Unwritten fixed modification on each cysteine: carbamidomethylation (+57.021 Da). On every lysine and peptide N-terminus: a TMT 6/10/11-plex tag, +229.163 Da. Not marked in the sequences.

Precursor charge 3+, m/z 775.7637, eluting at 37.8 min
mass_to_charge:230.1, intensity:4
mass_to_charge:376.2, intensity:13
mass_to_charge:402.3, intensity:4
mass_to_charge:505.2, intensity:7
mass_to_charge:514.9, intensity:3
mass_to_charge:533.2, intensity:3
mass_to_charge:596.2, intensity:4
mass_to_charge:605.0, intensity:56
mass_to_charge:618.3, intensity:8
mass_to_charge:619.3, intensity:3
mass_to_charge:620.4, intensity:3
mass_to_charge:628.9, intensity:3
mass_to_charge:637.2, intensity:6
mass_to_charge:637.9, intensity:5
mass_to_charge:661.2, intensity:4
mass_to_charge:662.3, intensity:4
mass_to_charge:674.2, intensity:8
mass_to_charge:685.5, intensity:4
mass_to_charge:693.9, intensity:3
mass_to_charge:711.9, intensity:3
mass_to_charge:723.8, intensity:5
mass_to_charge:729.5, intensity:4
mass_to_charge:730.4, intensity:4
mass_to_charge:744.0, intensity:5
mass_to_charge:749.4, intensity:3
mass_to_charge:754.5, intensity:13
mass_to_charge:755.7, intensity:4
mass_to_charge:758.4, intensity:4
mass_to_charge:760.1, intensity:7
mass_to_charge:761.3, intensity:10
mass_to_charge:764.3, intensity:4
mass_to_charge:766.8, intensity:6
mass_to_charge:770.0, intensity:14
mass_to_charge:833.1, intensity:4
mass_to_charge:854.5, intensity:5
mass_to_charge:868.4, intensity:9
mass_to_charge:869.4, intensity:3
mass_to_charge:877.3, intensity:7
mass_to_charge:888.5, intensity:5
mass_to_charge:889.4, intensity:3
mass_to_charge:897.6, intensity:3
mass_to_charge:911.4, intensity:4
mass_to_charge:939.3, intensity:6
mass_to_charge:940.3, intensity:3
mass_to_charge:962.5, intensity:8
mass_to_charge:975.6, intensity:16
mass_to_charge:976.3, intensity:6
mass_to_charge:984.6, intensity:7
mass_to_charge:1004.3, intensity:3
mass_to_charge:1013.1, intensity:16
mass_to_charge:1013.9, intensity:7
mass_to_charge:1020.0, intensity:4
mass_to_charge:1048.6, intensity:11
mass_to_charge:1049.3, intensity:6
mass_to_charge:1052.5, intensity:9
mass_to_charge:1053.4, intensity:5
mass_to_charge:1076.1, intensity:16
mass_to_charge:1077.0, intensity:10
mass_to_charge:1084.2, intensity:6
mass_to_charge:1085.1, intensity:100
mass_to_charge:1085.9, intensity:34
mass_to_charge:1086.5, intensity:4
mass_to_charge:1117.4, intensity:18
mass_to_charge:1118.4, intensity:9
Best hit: ATMQNLNDRLASYLEK
Confidence in the match: 0.99
Other possibilities: none
Calculated monoisotopic mass: 2324.2564 Da; Bond coverage: 10 of 15; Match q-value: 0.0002; Order taken from the database: N5-D8, S12-Y13, L14-E15
Peak assignments: {"376.2": "y1", "618.3": "y3", "868.4": "y5", "1052.5": "y7", "605.0": "y8^2+", "833.1": "y12^2+", "962.5": "y14^2+", "1013.1": "y15^2+", "402.3": "b2", "533.2": "b3", "661.2": "b4", "1117.4": "b8", "693.9": "b10^2+", "729.5": "b11^2+", "854.5": "b13^2+", "975.6": "b15^2+", "770.0": "parent-H2O^3+", "619.3": "y3 iso1", "869.4": "y5 iso1", "1053.4": "y7 iso1", "1118.4": "b8 iso1"}

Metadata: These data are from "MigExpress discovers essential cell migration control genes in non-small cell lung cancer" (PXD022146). Species of origin: Homo sapiens. Recorded for this sample: material: cultured cells (cell lysate); medium: RPMI with 10% FBS. enzyme=trypsin. The instrument was Orbitrap Fusion Lumos, and the fragmentation method was CID. The fragment scans are low resolution (about ±0.5 m/z).